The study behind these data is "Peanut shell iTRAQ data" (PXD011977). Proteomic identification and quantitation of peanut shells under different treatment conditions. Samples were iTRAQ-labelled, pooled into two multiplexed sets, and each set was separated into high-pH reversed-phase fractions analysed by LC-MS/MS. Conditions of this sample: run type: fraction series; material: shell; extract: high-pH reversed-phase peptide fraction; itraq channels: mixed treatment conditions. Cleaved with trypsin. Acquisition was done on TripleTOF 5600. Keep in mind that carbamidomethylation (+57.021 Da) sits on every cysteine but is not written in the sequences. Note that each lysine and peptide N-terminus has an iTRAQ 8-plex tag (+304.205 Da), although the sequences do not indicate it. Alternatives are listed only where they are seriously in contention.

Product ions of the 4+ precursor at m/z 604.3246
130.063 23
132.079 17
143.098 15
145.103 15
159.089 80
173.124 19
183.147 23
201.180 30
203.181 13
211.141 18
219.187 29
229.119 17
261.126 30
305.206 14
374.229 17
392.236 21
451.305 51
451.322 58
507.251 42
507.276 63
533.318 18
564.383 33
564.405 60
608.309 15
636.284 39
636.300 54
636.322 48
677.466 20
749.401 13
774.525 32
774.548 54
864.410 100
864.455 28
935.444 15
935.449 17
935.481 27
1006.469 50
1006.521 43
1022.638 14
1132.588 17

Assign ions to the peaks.
y1	451.322
y2	564.405
y3	677.466
y4	774.548
y6	1022.638
b1	392.236
b2	507.276
b3	636.322
b4	749.401
b5	864.410
b6	935.449
b7	1006.521
a3	608.309
int PL-28	183.147
int PL	211.141
int LD	229.119
imm(W)	159.089

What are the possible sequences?
SDELDAAWSLFTPLLK
Est. probability: 0.99

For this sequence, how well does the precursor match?
Expected m/z 604.3411; deviation -27.4 ppm.

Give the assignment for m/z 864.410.
For m/z 864.410, the assignment is b5: the first 5 residues (SDELD), charge 1+.